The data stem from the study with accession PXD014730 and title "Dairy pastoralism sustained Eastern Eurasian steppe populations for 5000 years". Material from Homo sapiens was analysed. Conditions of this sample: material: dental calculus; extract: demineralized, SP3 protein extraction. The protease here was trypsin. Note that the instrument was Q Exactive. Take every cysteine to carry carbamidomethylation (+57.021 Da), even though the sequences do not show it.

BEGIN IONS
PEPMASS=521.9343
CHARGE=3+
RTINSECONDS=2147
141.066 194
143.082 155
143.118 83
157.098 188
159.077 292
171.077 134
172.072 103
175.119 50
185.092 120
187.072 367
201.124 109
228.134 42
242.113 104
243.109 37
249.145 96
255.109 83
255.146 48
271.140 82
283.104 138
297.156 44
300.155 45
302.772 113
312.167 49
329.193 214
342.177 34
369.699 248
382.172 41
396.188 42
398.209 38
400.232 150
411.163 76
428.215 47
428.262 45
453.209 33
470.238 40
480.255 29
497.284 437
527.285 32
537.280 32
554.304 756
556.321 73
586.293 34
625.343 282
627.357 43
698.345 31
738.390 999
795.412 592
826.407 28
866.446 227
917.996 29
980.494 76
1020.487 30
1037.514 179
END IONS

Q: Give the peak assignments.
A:
175.119	y1 +R
329.193	y3 +GP
400.232	y4 +A
497.284	y5 +P
249.145	y5++
554.304	y6 +G
625.343	y7 +A
738.390	y8 +P[Oxidation]
369.699	y8++
795.412	y9 +G
398.209	y9++
866.446	y10 +A
980.494	y11 +N
1037.514	y12 +G
187.072	b2 +GE
300.155	b3 +I
428.215	b5 +GA
527.285	b6 +V
698.345	b8 +GN
826.407	b10 +AG
255.146	y2-NH3
312.167	y3-NH3
480.255	y5-NH3
537.280	y6-NH3
1020.487	y12-NH3
159.077	a2
143.082	internal-GP[Oxidation]-CO
157.098	internal-VG
171.077	internal-GP[Oxidation]
172.072	internal-GN
185.092	internal-P[Oxidation]A
228.134	internal-GAV
242.113	internal-AGP[Oxidation]
243.109	internal-GNA
271.140	internal-VGN
297.156	internal-AGPA
342.177	internal-AVGN

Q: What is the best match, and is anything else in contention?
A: GEIGAVGNAGP[Oxidation]AGPAGPR, probability 0.90

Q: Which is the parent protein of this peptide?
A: Collagen alpha-2(I) chain (COL1A2, P08123), residues 265 to 282.

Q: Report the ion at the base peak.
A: What appears at m/z 738.390 is y8, namely the last 8 residues (PAGPAGPR), charge 1+.

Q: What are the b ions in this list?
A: b2, b3, b5, b6, b8 and b10.

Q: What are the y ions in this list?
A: y1, y3, y4, y5, y6, y7, y8, y9, y10, y11 and y12.